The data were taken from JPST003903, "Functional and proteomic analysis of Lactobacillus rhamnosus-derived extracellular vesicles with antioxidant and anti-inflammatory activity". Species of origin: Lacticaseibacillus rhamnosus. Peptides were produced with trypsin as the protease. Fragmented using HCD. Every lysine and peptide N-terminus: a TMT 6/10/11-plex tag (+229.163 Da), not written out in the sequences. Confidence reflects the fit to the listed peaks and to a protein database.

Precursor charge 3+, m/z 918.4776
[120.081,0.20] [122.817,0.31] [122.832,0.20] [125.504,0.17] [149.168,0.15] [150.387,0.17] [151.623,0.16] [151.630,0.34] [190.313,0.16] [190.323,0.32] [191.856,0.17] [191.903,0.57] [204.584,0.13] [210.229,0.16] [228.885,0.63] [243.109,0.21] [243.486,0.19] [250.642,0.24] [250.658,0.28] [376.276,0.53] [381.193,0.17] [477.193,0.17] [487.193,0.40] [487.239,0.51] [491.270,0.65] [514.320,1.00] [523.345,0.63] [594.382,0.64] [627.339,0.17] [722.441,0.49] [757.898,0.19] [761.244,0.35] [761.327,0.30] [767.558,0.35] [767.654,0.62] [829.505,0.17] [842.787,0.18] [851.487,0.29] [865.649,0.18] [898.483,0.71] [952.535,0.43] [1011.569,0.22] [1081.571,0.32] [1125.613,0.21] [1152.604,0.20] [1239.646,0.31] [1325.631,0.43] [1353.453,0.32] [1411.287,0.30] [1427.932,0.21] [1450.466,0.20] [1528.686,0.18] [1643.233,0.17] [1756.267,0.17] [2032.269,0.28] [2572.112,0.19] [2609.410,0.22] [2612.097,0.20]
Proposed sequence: GINPGTELNQNFSAETEQAFK
Conf.: 99%
PTMs: only the fixed ones
Share of listed intensity explained: 34%
Bonds covered: 13 of 20
Neutral mass: 2752.411 Da
Residues whose order the peaks leave open: G1-N3, P4-E7, Q10-F12
Matched peaks: 376.276 is y1+; 523.345 is y2+; 594.382 is y3+; 722.441 is y4+; 851.487 is y5+; 952.535 is y6+; 1081.571 is y7+; 1152.604 is y8+; 1239.646 is y9+; 514.320 is b3+; 898.483 is b7+; 1011.569 is b8+; 1125.613 is b9+; 120.081 is F immonium